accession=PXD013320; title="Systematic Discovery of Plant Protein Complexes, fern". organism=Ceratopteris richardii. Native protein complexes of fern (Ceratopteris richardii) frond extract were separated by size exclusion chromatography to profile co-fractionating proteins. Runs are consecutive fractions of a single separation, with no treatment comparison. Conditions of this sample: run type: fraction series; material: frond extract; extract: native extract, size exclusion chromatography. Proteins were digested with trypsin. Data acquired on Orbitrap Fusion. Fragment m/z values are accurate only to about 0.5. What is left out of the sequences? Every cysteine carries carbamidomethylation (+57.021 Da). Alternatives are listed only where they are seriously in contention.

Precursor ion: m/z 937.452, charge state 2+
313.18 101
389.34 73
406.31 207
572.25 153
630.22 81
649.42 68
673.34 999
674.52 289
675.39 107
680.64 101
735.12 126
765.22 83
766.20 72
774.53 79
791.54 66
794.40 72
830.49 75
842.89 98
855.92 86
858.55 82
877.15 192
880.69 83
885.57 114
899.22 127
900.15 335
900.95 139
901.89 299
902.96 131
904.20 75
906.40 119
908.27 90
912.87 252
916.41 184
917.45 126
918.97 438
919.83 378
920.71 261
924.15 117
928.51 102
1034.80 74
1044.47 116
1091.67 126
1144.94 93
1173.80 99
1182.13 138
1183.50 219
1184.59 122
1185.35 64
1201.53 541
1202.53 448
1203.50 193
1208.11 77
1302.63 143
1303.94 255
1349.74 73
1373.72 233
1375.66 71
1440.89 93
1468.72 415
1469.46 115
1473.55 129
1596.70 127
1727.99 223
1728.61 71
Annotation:
y6	673.34
b12	1201.53
b12 isotope	1202.53
b15	1468.72
y6 isotope	674.52
y12	1373.72
b17	1727.99
b12-H2O	1183.50
y3	406.31
y8	916.41
b7	572.25
y11	1302.63
b16	1596.70
y8 isotope	917.45
y9	1044.47
p-H2O++	928.51
b4-H2O	313.18
y10	1173.80
b9	830.49
y3-NH3	389.34
Ranking: {"STAAAVAEEQDQPGIQMK": "high"}
Modified residues: none
Chemical formula: C77H128N22O30S
Explained intensity: 45%
Protein: cysteine desulfurase (KP509_22G080400, A0A8T2S8Q1)
Residues the ladder does not order: S1-V6, D11-Q12, P13-I15